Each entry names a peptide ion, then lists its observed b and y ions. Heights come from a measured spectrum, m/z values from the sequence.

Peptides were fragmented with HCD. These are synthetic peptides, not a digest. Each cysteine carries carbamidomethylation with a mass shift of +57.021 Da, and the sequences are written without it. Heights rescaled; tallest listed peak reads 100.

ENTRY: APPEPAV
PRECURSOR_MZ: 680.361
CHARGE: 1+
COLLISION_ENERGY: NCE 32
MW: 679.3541
m/z, intensità, assegnazione
169.097, 74, b2
189.123, 5, y2
266.150, 20, b3
286.176, 90, y3
395.193, 70, b4
415.219, 2, y4
492.245, 7, b5
512.271, 16, y5
563.282, 7, b6
609.324, 100, y6

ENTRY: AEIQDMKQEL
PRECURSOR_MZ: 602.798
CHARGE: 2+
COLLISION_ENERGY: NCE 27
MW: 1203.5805
m/z, intensità, assegnazione
132.102, 30, y1
201.087, 100, b2
261.145, 4, y2
314.171, 24, b3
442.230, 7, b4
446.216, 9, y7(2+)
472.729, 4, b8(2+)
502.758, 15, y8(2+)
517.298, 20, y4
537.250, 7, b9(2+)
557.257, 7, b5
648.339, 26, y5
763.365, 74, y6
816.392, 7, b7
891.424, 48, y7
944.451, 24, b8
1004.508, 35, y8
1073.493, 22, b9

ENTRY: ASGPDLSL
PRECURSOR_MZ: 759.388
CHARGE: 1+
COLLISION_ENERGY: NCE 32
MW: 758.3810
m/z, intensità, assegnazione
159.076, 5, b2
219.134, 11, y2
313.151, 12, b4
332.218, 21, y3
428.178, 100, b5
541.262, 95, b6
544.298, 77, y5
601.319, 66, y6
628.294, 43, b7
688.351, 9, y7

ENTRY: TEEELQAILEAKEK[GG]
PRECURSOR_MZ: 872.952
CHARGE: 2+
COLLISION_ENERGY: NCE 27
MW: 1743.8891
m/z, intensità, assegnazione
231.098, 27, b2
261.156, 15, y1
360.140, 20, b3
390.198, 10, y2
489.183, 42, b4
518.293, 31, y3
589.330, 47, y4
602.267, 23, b5
628.864, 2, y10(2+)
693.385, 3, y11(2+)
718.373, 50, y5
730.325, 15, b6
757.907, 5, y12(2+)
801.362, 39, b7
822.428, 2, y13(2+)
831.457, 100, y6
914.447, 21, b8
944.541, 63, y7
1015.578, 79, y8
1027.531, 7, b9
1143.637, 44, y9
1156.573, 5, b10
1227.610, 2, b11
1256.721, 22, y10
1385.763, 8, y11
1484.748, 6, b13
1514.806, 7, y12